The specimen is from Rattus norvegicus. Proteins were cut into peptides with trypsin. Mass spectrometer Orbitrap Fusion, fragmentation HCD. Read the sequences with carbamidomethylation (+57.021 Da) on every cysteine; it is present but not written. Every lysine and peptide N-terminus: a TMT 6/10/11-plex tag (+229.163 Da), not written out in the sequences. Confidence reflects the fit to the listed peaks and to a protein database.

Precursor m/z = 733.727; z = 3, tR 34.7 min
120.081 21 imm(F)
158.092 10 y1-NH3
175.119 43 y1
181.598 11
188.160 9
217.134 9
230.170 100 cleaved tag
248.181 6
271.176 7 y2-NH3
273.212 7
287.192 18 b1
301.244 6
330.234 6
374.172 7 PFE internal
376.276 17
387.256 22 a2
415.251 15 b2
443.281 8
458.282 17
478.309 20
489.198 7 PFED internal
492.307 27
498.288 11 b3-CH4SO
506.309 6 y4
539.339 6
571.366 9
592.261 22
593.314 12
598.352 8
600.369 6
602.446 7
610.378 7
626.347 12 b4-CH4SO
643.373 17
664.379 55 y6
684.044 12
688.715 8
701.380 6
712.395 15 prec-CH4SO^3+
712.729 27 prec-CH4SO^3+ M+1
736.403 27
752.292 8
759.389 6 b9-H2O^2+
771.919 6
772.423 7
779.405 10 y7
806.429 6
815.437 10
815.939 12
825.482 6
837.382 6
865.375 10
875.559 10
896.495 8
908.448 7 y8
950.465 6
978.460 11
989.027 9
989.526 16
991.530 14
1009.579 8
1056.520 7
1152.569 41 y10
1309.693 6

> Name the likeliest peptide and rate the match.
GQM(+15.99)QKPFEDASFALR, very high

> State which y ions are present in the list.
y1, y4, y6, y7, y8 and y10.